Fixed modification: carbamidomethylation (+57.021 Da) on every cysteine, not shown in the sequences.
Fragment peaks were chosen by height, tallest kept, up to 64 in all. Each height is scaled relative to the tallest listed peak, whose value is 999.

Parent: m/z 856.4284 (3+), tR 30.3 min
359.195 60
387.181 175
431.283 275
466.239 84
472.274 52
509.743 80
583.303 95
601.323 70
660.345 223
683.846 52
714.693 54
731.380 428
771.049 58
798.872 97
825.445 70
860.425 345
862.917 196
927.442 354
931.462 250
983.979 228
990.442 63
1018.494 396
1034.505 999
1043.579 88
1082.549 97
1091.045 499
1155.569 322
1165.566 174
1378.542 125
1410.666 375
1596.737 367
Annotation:
y6	660.345
y7	731.380
y8	860.425
y9	931.462
y9 2+	466.239
y10	1018.494
y11	1165.566
y14	1410.666
y16	1596.737
y16 2+	798.872
y17 2+	862.917
y18 2+	927.442
y19 2+	983.979
y20 2+	1034.505
y21 2+	1091.045
y22 2+	1155.569
b6	601.323
b8-H2O	825.445
Peptide candidates:
- GTVEITIEKADGSTFSAEAGGDQRK, confident
Formula: C107H175N31O42 | Theoretical neutral mass: 2566.2511 Da | Matched intensity: 81% | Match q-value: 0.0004 | Observed mass: 2566.263 Da

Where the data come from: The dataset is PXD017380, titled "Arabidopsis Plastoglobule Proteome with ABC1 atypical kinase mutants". Origin (species): Arabidopsis thaliana. Recorded for this sample: strain: Col-0; time: 2.5 weeks growth; medium: soil, 16 hour photoperiod. The proteins underwent trypsin digestion. MS instrument: Q Exactive.